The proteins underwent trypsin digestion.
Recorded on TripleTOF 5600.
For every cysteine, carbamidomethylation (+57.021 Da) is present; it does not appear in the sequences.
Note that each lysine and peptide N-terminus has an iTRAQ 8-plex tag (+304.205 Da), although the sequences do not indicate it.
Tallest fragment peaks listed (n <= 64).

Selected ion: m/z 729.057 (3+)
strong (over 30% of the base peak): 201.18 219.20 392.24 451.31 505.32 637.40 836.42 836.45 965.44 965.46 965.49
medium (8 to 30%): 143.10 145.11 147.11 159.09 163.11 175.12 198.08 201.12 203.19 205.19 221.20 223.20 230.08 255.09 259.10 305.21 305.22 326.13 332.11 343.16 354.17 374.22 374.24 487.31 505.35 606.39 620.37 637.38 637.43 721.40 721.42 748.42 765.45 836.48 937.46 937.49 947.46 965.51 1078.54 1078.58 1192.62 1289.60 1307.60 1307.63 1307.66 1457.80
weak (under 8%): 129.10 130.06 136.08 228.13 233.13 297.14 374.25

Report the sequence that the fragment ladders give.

The precursor at m/z 729.057 with charge 3+ has a neutral mass of 2184.149 Da.

Reading from the C-terminal end, the y series starts at water plus a proton (19.018):
y1 451.31: +432.29 = K(+304.21)
y2 637.40: +186.09 = W
y3 765.45: +128.05 = Q
What remains between the final y ion and the whole peptide (MH+)? 1419.71 = a gap that this step does not resolve

b ladder as read from the N-terminus, with a proton (1.007) as the base:
b1 392.24: +391.23 = S with the terminal +304.21
b2 505.32: +113.08 = L/I
b3 606.39: +101.07 = T
b4 721.40: +115.01 = D
b5 836.42: +115.02 = D
b7 1078.54: +242.12 = maybe E + L/I, or N + Q; order not shown

From b 1078.54, y 765.45 and the neutral mass: 342.17 = maybe R + W; order not shown

That gives SLTDD[242.12 Da][342.17 Da]QWK; these steps do not settle the rest. Read L as L or I.

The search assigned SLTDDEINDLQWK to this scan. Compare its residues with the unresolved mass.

242.12 Da is EI, whose residues add up to 242.127.
342.17 Da is NDL, whose residues add up to 342.154.
Whole peptide: calculated 2184.152 Da, measured 2184.149.

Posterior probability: 99%
Peaks accounted for:
  451.31 y1
  637.40 y2
  765.45 y3
  392.24 b1
  505.32 b2
  606.39 b3
  721.40 b4
  836.42 b5
  965.49 b6
  1078.54 b7
  1192.62 b8
  1307.63 b9
  620.37 y2-NH3
  748.42 y3-NH3
  487.31 b2-H2O
  947.46 b6-H2O
  1289.60 b9-H2O
  332.11 TDD internal
  343.16 IND internal
  159.09 Imm-W